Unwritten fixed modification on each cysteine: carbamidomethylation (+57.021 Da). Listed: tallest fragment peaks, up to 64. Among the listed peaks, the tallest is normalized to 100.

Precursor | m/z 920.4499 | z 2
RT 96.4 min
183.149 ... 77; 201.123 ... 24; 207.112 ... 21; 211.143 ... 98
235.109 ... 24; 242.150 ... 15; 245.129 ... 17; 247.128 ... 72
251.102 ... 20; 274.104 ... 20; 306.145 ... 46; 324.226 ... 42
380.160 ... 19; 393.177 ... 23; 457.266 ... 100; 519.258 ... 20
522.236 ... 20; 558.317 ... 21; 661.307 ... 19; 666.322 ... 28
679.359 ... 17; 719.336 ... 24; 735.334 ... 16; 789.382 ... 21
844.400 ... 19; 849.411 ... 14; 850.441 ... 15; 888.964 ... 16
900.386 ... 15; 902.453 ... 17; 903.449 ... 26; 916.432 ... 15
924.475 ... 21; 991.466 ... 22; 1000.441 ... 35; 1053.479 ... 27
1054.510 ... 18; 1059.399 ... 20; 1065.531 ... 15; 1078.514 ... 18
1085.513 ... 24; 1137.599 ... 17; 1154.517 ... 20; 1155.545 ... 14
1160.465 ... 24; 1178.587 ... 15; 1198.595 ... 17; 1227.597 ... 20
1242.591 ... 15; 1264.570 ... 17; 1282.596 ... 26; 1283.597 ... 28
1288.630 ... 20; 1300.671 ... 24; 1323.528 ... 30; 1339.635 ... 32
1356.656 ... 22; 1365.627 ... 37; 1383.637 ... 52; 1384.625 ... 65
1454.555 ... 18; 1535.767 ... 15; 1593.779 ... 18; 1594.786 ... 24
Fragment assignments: y2 +LD 247.128 | y4 +PL 457.266 | y5 +T 558.317 | y8 +HTQ 924.475 | y10 +NV 1137.599 | y11 +Y 1300.671 | y14++ +YSF 849.411 | b3 +AAY 306.145 | b4 +S 393.177 | b8 916.432 | b9 +H 1053.479 | b10 +T 1154.517 | b11 +Q 1282.596 | b12 +T 1383.637 | b14 +PL 1593.779 | b5-H2O 522.236 | b11-H2O 1264.570 | b12-H2O 1365.627 | int PLL 324.226 | b11 iso1 1283.597 | b14 iso1 1594.786
Rank 1: AAYSFYNVHTQTPLLD - 99%
PTMs: none | Theoretical neutral mass: 1838.8839 Da | Precursor mass error: +0.7 ppm | Cleavages seen: 11 of 15 | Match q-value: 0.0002 | Observed mass: 1838.885 Da | Peptide ends: one end was not made by the enzyme | Residues whose order the peaks leave open: N7-V8, P13-L14, L15-D16

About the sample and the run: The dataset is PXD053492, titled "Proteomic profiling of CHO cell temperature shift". This one is from Cricetulus griseus. Proteins were digested with trypsin. MS2 spectra: HCD, acquired on Orbitrap Eclipse.